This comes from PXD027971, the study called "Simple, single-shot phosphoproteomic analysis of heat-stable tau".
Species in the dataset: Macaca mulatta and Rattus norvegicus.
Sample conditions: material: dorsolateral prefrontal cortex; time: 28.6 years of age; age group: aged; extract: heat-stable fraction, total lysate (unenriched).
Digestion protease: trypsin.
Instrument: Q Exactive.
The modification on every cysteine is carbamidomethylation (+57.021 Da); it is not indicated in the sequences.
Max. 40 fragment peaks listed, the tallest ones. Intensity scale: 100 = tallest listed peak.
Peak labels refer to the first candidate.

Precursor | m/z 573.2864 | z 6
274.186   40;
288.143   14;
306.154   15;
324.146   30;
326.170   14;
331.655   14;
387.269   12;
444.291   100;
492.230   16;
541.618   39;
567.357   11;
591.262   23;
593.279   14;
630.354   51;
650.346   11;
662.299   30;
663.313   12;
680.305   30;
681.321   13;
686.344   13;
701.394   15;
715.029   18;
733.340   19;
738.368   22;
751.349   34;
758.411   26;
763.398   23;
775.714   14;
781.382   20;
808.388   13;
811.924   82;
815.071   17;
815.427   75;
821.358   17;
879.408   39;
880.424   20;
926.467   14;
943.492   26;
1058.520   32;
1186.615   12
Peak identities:
274.186: y2
387.269: y3
444.291: y4
630.354: y6
701.394: y7
758.411: y8
815.427: y9
943.492: y10
1058.520: y11
1186.615: y12
650.346: y13^2+
763.398: y15^2+
811.924: y16^2+
541.618: y16^3+
738.368: y22^3+
781.382: y23^3+
815.071: y24^3+
306.154: b3
492.230: b4
593.279: b5
680.305: b6
751.349: b7
879.408: b8
926.467: y10-NH3
288.143: b3-H2O
662.299: b6-H2O
331.655: b6-H2O^2+
733.340: b7-H2O
324.146: int. HW
Candidate sequences: {"APHWTSAQLTEASAHSHPPEIKDQGGAGEGLVR": "99%"}
Precursor error: -0.5 ppm
Backbone bonds with an ion: 22 of 32
Stretches of unproven order: A1-H3, A12-H17, P19-E20, G28-E29, V32-R33